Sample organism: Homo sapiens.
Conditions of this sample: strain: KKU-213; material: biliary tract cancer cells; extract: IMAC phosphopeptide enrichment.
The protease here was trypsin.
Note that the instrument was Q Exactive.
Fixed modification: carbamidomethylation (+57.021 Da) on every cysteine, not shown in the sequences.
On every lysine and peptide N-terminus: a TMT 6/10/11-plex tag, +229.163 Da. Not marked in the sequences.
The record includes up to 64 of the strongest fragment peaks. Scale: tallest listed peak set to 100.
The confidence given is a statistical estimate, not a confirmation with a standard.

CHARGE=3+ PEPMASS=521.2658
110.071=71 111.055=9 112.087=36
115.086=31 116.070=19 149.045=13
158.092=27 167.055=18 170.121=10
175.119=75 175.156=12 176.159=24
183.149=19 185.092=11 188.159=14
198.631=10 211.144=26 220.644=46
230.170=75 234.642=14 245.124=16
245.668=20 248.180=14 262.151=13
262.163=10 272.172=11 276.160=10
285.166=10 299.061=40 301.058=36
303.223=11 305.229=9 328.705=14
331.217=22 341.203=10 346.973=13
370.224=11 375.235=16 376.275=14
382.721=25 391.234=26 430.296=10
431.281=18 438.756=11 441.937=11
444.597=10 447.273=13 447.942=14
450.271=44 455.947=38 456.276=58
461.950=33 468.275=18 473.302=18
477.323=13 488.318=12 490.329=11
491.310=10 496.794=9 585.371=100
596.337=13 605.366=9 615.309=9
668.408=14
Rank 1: SRS[Phospho]RT[Phospho]PLISR
Estimated confidence: 85%
Not ruled out: S[Phospho]RSRT[Phospho]PLISR, probability 10%
Formula: C56[13C]4H111N20[15N]O23P2
Monoisotopic mass: 1560.7741 Da
Explained intensity: 33%
Cleavages seen: 6 of 9
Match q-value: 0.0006
Neutral mass: 1560.776 Da
Order not fixed by the main ion series: S1-R2, S3-T5
Interpreted peaks (top candidate): y1 at 175.119, y2 at 262.151, y3 at 375.235, y4 at 488.318, y5 at 585.371, b2 at 473.302, y1-NH3 at 158.092, y2-NH3 at 245.124, y6-H3PO4 at 668.408, b2-NH3 at 456.276, Imm-R-NH3 at 112.087, tag ion at 230.170